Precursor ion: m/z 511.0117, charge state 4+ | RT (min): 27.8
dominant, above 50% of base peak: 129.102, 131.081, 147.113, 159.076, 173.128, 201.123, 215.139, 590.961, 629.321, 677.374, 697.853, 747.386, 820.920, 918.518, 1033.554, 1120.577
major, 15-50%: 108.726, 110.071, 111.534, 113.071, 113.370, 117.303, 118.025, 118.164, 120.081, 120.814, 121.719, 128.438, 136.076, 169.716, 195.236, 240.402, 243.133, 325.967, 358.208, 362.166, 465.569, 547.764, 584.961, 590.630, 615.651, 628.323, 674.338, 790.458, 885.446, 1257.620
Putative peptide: ASLEFVHHSN[Deamidated]GALYRPNK
Assignment confidence: 0.65
Alternatives: ASIEFVHHSN[Deamidated]GALYRPNK (0.35)
The sequence fits with Ile and with Leu.
Matched peaks, taking the likeliest candidate: 131.08 -> y2²⁺; 129.10 -> y1-H2O; 697.85 -> y12²⁺; 173.13 -> int. SL-CO; 918.52 -> y8; 820.92 -> y14²⁺; 159.08 -> b2; 590.96 -> y15³⁺ isotope; 215.14 -> int. LE-CO; 747.39 -> y13²⁺; 1120.58 -> y10; 629.32 -> y11²⁺; 147.11 -> y1; 1033.55 -> y9; 201.12 -> int. SL; 677.37 -> y5; 885.45 -> y15²⁺; 243.13 -> int. LE; 1257.62 -> y11; 590.63 -> y15³⁺; 136.08 -> immonium Y; 110.07 -> immonium H; 465.57 -> y12³⁺; 790.46 -> y6; 120.08 -> immonium F; 358.21 -> y3; 628.32 -> y16³⁺

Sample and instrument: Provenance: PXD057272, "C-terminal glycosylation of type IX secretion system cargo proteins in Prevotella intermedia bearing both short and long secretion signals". The sample analysed here came from Prevotella intermedia ATCC 25611 = DSM 20706. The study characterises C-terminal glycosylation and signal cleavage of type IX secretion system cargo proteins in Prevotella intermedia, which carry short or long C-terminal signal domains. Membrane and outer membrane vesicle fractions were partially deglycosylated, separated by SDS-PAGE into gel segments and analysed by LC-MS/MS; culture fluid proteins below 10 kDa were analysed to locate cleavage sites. The protease here was trypsin. Measured on Orbitrap Fusion Lumos.